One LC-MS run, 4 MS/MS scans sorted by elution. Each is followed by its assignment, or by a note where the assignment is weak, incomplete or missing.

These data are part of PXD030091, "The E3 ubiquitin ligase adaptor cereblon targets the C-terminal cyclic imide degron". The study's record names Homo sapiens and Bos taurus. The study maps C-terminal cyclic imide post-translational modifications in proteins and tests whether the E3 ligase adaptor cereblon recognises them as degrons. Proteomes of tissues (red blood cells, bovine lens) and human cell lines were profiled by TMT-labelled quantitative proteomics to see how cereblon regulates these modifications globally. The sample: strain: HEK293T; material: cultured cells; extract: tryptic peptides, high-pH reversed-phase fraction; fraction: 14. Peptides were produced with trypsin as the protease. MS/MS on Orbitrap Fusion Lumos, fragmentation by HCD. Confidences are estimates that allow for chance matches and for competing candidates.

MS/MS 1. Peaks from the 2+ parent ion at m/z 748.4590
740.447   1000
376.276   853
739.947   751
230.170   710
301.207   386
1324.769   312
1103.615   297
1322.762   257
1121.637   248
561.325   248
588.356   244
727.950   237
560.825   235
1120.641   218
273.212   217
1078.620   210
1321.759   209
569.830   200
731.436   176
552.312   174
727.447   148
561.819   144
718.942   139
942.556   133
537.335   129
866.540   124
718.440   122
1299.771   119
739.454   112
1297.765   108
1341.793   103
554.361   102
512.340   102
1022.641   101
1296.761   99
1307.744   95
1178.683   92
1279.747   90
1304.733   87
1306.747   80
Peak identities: none
Leading candidate: unidentified
Observed mass: 1494.903 Da

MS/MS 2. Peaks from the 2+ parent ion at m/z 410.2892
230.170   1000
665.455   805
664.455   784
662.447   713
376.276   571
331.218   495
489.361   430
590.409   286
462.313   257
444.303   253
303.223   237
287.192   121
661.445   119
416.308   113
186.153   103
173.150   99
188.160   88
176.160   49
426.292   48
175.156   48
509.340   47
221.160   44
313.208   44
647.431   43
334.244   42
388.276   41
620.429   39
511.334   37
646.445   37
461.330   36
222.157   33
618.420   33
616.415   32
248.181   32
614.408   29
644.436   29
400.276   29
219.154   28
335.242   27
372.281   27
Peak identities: none
Leading candidate: no reliable match
Observed mass: 818.564 Da

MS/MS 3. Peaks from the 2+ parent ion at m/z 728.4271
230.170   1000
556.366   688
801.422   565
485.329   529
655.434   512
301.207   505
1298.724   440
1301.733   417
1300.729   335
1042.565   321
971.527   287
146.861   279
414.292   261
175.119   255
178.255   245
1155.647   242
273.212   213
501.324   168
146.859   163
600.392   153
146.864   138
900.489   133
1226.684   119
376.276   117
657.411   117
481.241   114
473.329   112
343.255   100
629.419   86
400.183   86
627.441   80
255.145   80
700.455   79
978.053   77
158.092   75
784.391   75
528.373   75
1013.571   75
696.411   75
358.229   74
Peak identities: y(1) 175.119, y(8) 801.422, y(9) 900.489, y(10) 971.527, y(11) 1042.565, y(12) 1155.647, b(1) 301.207, b(2) 414.292, b(3) 485.329, b(4) 556.366, b(5) 655.434, y(1)-17 158.092, y(8)-17 784.391, a(1) 273.212, a(4) 528.373, a(5) 627.441, internal PSAGS 400.183, whole tag 230.170
Leading candidate: (tmt)-ALAAVPSAGSVQR, 95%
Modified residues: a TMT 6/10/11-plex tag on the N-terminus
Formula: C60[13C]4H111N18[15N]O19
Theoretical neutral mass: 1454.8408 Da
Error: -0.8 ppm
Cleavages seen: 6 of 12
Observed mass: 1454.840 Da

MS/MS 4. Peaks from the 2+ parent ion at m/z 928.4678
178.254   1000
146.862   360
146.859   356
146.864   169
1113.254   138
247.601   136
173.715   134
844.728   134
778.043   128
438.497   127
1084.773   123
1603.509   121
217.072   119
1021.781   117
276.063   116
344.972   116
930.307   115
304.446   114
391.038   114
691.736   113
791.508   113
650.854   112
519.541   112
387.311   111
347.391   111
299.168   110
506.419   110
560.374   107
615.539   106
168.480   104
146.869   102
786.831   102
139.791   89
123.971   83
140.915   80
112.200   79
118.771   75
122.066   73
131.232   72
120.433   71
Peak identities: none
Leading candidate: no reliable match
Observed mass: 1854.921 Da